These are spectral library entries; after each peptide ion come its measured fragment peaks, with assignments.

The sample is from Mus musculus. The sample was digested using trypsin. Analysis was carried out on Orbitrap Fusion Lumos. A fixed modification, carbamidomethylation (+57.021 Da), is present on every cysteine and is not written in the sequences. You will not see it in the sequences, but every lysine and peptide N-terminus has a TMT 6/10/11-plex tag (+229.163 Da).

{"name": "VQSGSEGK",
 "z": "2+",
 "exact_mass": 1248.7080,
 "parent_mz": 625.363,
 "masses": [140.082, 146.646, 157.109, 158.093, 173.150, 175.119, 175.157, 176.160, 178.301, 186.153, 188.160, 229.167, 230.171, 247.198, 248.181, 254.161, 255.146, 272.172, 290.080, 301.244, 316.219, 329.239, 344.214, 376.277, 391.091, 433.297, 447.260, 457.297, 475.253, 514.284, 544.329, 548.330, 558.291, 562.341, 589.656, 592.817, 593.343, 593.845, 602.370, 616.368, 629.328, 630.336, 631.329, 649.372, 686.353, 688.385, 706.394, 730.428, 747.329, 756.444, 793.425, 817.424, 873.490, 892.339, 892.459, 904.458, 921.483, 957.524, 978.427, 1020.548, 1028.557, 1073.604, 1091.589, 1092.588],
 "heights": [48, 31, 31, 70, 70, 531, 37, 65, 45, 41, 79, 36, 1000, 42, 76, 61, 93, 854, 37, 156, 64, 181, 162, 101, 38, 156, 39, 115, 47, 34, 51, 37, 46, 34, 31, 40, 35, 148, 86, 97, 43, 52, 36, 37, 32, 37, 107, 41, 34, 32, 144, 86, 38, 32, 63, 59, 82, 32, 52, 68, 38, 36, 155, 256],
 "annotation": ["", "", "", "", "", "", "", "", "", "", "", "", "cleaved tag", "", "", "", "", "", "", "a1+", "", "b1+", "", "y1+", "", "y2+", "", "b2+", "", "", "b3+", "", "", "y3+", "", "", "", "", "", "", "", "", "", "y4+", "", "b5+", "y5+", "", "", "", "y6+", "b6+", "", "", "", "y7-NH3+", "y7+", "", "", "", "", "", "", ""]}
Probability correct: 0.99